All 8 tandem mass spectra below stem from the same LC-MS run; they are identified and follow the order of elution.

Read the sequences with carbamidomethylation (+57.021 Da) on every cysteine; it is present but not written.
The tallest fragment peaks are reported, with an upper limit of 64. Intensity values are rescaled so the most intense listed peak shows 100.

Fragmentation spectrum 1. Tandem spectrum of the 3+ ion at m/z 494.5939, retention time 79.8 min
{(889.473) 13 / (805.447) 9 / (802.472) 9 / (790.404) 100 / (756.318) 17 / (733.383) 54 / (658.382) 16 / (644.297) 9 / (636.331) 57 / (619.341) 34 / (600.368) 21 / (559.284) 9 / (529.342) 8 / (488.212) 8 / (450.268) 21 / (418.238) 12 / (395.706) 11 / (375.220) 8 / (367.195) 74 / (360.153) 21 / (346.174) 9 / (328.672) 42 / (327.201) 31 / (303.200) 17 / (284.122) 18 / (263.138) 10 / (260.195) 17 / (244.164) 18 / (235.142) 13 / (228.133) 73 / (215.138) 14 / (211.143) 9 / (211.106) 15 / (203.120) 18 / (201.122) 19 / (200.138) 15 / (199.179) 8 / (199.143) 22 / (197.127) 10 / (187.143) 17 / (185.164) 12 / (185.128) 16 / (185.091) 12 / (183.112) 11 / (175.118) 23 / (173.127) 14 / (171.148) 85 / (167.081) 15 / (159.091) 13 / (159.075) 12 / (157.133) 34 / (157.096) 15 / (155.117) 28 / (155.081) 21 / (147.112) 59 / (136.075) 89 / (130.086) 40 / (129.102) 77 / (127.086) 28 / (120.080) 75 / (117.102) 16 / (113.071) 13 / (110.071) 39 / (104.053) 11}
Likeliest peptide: VQVYTTGPGEFGVK
Estimated confidence: near certain
Formula: C68H104N16O21
Monoisotopic mass: 1480.7562 Da
Precursor mass error: +2.5 ppm
Organism: Sparus aurata
Matched peaks:
120.080 → imm. F
127.086 → internal-GP-CO
129.102 → y1-H2O
130.086 → y1-NH3
136.075 → imm. Y
147.112 → y1
155.081 → internal-GP
157.096 → internal-GV
159.075 → internal-TG
200.138 → a2
211.106 → b2-NH3
228.133 → b2
235.142 → internal-VY-CO
263.138 → internal-VY
284.122 → internal-PGE
303.200 → y3
327.201 → b3
367.195 → y7++
395.706 → y8++
450.268 → y4
488.212 → internal-PGEFG
636.331 → y6
733.383 → y7
790.404 → y8

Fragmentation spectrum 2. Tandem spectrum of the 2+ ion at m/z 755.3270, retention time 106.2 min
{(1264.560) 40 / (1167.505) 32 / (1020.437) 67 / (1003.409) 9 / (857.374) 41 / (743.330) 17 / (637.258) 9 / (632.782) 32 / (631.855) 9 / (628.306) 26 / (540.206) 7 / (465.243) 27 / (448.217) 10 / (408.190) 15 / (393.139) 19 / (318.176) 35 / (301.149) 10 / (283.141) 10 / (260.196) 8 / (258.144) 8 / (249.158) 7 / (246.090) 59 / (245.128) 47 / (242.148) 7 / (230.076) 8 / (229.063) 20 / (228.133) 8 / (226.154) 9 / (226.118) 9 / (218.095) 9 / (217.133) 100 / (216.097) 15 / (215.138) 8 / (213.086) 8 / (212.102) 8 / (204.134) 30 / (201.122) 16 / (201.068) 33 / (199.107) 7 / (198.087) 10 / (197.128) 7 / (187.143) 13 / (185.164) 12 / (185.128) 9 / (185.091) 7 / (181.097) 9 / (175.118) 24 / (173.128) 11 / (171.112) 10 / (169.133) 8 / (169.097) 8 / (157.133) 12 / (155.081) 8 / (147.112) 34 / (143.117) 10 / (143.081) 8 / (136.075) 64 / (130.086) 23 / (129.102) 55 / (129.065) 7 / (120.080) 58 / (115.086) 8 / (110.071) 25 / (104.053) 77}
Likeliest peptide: MNPFYNDYFNGK
Estimated confidence: near certain
Formula: C70H92N16O20S
Monoisotopic mass: 1508.6395 Da
Precursor mass error: -0.0 ppm
Organism: Sparus aurata
Matched peaks:
104.053 → imm. M
120.080 → imm. F
129.102 → y1-H2O
130.086 → y1-NH3
136.075 → imm. Y
147.112 → y1
204.134 → y2
212.102 → internal-NP
217.133 → internal-PF-CO
218.095 → a2
229.063 → b2-NH3
230.076 → internal-ND
245.128 → internal-PF
246.090 → b2
301.149 → y3-NH3
318.176 → y3
393.139 → internal-YND
408.190 → internal-PFY
448.217 → y4-NH3
465.243 → y4
540.206 → internal-FYND
628.306 → y5
632.782 → y10++
637.258 → internal-PFYND
743.330 → y6
857.374 → y7
1003.409 → y8-NH3
1020.437 → y8
1167.505 → y9
1264.560 → y10

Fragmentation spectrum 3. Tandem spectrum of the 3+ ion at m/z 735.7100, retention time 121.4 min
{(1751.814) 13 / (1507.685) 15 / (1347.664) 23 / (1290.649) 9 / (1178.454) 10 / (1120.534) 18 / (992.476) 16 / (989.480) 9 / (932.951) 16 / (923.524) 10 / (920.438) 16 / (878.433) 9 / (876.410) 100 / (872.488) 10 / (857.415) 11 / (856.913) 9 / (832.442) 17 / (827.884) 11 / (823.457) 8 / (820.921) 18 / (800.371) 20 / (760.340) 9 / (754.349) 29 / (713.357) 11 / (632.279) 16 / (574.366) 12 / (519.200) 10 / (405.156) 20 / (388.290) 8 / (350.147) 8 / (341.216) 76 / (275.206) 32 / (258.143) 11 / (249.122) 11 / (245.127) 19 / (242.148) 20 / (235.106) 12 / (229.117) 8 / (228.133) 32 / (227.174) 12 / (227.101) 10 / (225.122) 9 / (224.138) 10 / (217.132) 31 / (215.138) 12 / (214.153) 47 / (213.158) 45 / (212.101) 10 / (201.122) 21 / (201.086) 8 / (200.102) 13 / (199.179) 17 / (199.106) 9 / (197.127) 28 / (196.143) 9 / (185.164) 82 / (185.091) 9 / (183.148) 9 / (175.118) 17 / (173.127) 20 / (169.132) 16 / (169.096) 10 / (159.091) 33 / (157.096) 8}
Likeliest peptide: IVQIPFCGGIQCEEWIKK
Estimated confidence: near certain
Formula: C100H157N25O27S2
Monoisotopic mass: 2204.1122 Da
Precursor mass error: -1.8 ppm
Organism: Sparus aurata
Matched peaks:
159.091 → imm. W
185.164 → a2
213.158 → b2
214.153 → internal-QI-CO
217.132 → internal-PF-CO
228.133 → internal-VQ
242.148 → internal-QI
245.127 → internal-PF
275.206 → y2
341.216 → b3
388.290 → y3
405.156 → internal-PFC
519.200 → internal-PFCGG
574.366 → y4
632.279 → internal-PFCGGI
754.349 → y12++
827.884 → y13++
832.442 → y6
876.410 → y14++
932.951 → y15++
992.476 → y7
1120.534 → y8
1290.649 → y10
1347.664 → y11
1507.685 → y12
1751.814 → y14

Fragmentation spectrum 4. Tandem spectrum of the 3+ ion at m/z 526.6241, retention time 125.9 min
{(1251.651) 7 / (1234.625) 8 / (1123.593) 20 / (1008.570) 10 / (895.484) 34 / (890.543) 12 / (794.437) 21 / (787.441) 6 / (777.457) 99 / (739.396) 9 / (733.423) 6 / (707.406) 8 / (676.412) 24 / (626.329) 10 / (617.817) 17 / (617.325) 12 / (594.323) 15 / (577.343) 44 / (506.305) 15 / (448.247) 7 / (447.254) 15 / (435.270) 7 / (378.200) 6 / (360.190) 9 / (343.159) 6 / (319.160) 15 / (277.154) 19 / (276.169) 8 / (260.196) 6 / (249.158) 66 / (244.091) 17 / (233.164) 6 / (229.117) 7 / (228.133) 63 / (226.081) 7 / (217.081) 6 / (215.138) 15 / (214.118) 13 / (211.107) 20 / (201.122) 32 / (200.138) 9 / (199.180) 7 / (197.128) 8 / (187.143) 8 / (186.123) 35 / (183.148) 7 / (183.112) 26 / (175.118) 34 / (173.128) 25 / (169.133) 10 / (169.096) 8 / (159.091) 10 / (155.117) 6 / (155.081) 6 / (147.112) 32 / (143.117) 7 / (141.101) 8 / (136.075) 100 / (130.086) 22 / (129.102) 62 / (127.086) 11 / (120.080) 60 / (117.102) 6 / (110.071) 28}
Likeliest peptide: INVQDITSLFKGDK
Estimated confidence: near certain
Formula: C70H116N18O23
Monoisotopic mass: 1576.8461 Da
Precursor mass error: +2.8 ppm
Organism: Sparus aurata
Matched peaks:
120.080 → imm. F
129.102 → y1-H2O
130.086 → y1-NH3
147.112 → y1
200.138 → a2
211.107 → b2-NH3
228.133 → b2
319.160 → y3
343.159 → internal-VQD
447.254 → y4
448.247 → y8++
594.323 → y5
617.325 → y11-H2O++
617.817 → y11-NH3++
626.329 → y11++
707.406 → y6
794.437 → y7
895.484 → y8
1008.570 → y9
1123.593 → y10
1234.625 → y11-NH3
1251.651 → y11

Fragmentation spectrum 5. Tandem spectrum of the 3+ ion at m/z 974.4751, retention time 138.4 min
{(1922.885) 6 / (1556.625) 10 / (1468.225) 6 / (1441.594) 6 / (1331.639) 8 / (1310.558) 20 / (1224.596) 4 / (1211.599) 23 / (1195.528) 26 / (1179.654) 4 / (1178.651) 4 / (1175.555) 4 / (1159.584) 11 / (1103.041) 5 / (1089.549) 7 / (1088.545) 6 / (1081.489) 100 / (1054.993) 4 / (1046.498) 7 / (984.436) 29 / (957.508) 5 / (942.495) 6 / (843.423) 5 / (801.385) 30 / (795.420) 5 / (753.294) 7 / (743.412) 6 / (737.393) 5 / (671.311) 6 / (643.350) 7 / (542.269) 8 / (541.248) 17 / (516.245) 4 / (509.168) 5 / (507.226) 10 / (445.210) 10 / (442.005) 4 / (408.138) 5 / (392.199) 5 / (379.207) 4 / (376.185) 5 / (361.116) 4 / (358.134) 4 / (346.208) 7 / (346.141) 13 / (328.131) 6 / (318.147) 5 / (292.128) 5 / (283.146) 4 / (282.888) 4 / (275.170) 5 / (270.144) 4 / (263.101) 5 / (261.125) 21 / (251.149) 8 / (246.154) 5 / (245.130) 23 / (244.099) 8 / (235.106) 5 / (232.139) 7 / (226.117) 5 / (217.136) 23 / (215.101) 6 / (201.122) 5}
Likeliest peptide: LM[Oxidation]VDGNAIAVYQCMKPAEIPWGDAGAK
Estimated confidence: very likely
Formula: C128H201N33O39S3
Monoisotopic mass: 2920.3922 Da
Precursor mass error: +3.9 ppm
Organism: Sparus aurata
Matched peaks:
201.122 → y2-NH3
261.125 → b2
275.170 → y3
346.208 → y4
801.385 → y8
1046.498 → y19++
1103.041 → y20++
1211.599 → y12
Further peaks fit a co-eluting peptide: MLFDMDNPPSEEYFGR, charge 2, m/z 974.42; its peaks: y2 232.139, b2 245.130, y3 379.207, b3 392.199, b4 507.226, y4 542.269, y5 671.311, b6 753.294, y8 984.436, y9 1081.489, y10 1195.528, y11 1310.558, y12 1441.594, y13 1556.625

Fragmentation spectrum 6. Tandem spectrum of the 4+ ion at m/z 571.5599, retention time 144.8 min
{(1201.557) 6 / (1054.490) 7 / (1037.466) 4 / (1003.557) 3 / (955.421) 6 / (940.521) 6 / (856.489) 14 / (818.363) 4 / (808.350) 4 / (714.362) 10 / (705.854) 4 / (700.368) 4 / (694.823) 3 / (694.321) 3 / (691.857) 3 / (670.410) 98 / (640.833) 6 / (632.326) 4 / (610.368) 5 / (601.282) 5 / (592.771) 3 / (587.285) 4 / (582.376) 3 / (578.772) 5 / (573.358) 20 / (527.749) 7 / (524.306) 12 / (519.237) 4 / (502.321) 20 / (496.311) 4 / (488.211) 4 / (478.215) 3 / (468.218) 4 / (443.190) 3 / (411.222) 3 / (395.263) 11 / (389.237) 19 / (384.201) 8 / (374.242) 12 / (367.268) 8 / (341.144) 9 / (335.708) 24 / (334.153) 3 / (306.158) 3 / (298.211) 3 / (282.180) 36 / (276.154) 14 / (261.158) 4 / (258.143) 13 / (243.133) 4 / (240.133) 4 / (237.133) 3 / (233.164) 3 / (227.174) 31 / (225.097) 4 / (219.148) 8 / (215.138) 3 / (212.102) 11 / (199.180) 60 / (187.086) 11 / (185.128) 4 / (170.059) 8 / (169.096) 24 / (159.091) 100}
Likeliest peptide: LIFVHSKDPNEFWPALLEK
Estimated confidence: near certain
Formula: C110H163N25O28
Monoisotopic mass: 2282.2099 Da
Precursor mass error: +0.2 ppm
Matched peaks:
159.091 → imm. W
169.096 → internal-PA
185.128 → internal-AL
199.180 → a2
212.102 → internal-PN
215.138 → internal-LE-CO
225.097 → internal-HS
227.174 → b2
233.164 → internal-IF-CO
237.133 → internal-VH
243.133 → internal-LE
258.143 → y2-H2O
261.158 → internal-IF
276.154 → y2
282.180 → internal-PAL
298.211 → internal-ALL
306.158 → internal-FW-CO
334.153 → internal-FW
335.708 → y6++
341.144 → internal-PNE
374.242 → b3
384.201 → internal-FVH
389.237 → y3
395.263 → internal-PALL
468.218 → internal-HSKD
488.211 → internal-PNEF
502.321 → y4
524.306 → internal-PALLE
573.358 → y5
582.376 → a5
610.368 → b5
632.326 → b16+++
640.833 → b11++
670.410 → y6
705.854 → b12-NH3++
714.362 → b12++
856.489 → y7
940.521 → b8
1003.557 → y8

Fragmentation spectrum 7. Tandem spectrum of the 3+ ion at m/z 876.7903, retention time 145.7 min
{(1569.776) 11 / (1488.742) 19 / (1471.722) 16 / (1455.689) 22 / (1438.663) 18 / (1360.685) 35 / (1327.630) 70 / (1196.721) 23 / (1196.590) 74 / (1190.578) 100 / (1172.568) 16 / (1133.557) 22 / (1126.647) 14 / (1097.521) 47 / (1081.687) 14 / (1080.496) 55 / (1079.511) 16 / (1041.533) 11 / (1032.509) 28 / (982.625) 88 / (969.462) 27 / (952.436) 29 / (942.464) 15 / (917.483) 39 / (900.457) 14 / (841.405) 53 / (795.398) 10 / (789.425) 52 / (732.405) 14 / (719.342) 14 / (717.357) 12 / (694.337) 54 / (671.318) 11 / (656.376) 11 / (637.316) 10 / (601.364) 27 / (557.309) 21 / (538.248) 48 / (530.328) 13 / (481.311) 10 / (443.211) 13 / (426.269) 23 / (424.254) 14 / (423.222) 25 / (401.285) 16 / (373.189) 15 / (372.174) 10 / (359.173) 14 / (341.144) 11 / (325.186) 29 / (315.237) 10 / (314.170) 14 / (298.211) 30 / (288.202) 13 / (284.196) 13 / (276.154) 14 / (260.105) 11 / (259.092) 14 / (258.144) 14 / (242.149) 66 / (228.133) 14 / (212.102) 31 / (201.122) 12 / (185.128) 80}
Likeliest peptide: GLLSSQMPNLVQGIGTDQGMAEILR
Estimated confidence: near certain
Formula: C111H190N32O37S2
Monoisotopic mass: 2627.3411 Da
Precursor mass error: +3.0 ppm
Organism: Sparus aurata
Matched peaks:
228.133 → internal-GIG
260.105 → internal-GMA
284.196 → b3
288.202 → y2
314.170 → internal-AEI
325.186 → internal-PNL
401.285 → y3
424.254 → internal-PNLV
530.328 → y4
601.364 → y5
717.357 → b7
732.405 → y6
789.425 → y7
900.457 → y8-NH3
917.483 → y8
1032.509 → y9
1041.533 → b10
1133.557 → y10
1172.568 → y11-H2O
1190.578 → y11
1360.685 → y13
1471.722 → y14-NH3
1488.742 → y14

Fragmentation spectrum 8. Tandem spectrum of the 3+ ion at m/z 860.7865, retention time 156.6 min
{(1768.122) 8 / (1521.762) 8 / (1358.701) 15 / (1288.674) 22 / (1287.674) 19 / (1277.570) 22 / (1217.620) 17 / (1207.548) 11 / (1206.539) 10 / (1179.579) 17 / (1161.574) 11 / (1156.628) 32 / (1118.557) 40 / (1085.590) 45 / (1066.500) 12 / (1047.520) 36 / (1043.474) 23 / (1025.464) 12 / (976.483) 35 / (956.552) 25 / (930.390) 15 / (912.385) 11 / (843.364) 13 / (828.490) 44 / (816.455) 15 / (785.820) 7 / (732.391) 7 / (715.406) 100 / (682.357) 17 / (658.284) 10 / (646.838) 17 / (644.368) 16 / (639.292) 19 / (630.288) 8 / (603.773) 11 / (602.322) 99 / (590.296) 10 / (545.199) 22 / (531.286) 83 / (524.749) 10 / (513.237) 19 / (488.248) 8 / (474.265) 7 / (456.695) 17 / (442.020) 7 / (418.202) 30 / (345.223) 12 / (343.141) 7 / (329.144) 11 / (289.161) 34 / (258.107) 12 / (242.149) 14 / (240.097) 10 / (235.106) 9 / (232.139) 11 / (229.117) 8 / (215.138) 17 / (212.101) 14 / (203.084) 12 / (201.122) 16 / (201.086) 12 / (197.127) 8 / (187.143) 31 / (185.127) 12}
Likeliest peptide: TIGSFLDSSSALLAVAACTALGEIGR
Estimated confidence: near certain
Formula: C111H186N30O38S
Monoisotopic mass: 2579.3265 Da
Precursor mass error: +4.3 ppm
Organism: Sparus aurata
Matched peaks:
187.143 → a2
197.127 → b2-H2O
215.138 → b2
232.139 → y2
242.149 → internal-AVA
345.223 → y3
474.265 → y4
488.248 → b5-H2O
531.286 → y5
644.368 → y6
715.406 → y7
816.455 → y8
976.483 → y9
1047.520 → y10
1066.500 → b11
1118.557 → y11
1161.574 → b12-H2O
1179.579 → b12
1217.620 → y12

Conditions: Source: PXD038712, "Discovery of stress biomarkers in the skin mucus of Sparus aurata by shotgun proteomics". Source species: Sparus aurata. Skin mucus diluted, solubilised with DTT/EDTA buffer, cleaned up with a 2D clean-up kit, SP3 preparation, trypsin/LysC digestion; nanoLC C18 (50 cm) on Q Exactive, positive DDA top-10 HCD. Digest: trypsin. Acquired on Q Exactive.